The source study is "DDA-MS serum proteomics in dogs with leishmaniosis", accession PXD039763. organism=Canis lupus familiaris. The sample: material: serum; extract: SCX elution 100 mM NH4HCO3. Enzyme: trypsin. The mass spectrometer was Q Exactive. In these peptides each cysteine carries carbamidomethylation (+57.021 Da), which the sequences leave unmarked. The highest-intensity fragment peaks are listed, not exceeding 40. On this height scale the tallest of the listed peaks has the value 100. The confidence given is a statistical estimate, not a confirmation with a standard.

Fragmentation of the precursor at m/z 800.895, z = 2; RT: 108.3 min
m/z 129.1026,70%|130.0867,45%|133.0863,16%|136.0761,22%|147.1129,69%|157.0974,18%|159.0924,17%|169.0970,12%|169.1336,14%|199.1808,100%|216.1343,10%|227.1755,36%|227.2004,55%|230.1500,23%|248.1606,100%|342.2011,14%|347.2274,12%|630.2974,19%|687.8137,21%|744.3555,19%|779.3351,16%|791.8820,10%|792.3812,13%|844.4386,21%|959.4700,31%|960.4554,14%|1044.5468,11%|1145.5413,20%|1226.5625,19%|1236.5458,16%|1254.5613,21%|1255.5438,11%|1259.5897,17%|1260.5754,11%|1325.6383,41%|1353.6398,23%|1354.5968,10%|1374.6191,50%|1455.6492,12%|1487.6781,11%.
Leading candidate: LLDNWDSLSSTVTK with a sodium ion in place of a proton (+21.982 Da) (unlocalised), probability 0.90
Protein: Apolipoprotein A-I (APOA1, P02648) | Protein positions: 69-82 | Neutral mass: 1599.775 Da
Assignments: 129.1026 [y1-H2O], 130.0867 [y1-NH3], 147.1129 [y1], 159.0924 [immonium W], 199.1808 [a2], 227.1755 [b2], 230.1500 [y2-H2O], 248.1606 [y2], 342.2011 [b3], 347.2274 [y3], 630.2974 [y11++], 687.8137 [y12++], 744.3555 [y13++], 779.3351 [b6], 791.8820 [precursor-H2O++], 792.3812 [precursor-NH3++], 959.4700 [y9], 1145.5413 [y10], 1226.5625 [a11], 1236.5458 [b11-H2O], 1254.5613 [b11], 1259.5897 [y11], 1325.6383 [a12], 1353.6398 [b12], 1374.6191 [y12], 1487.6781 [y13]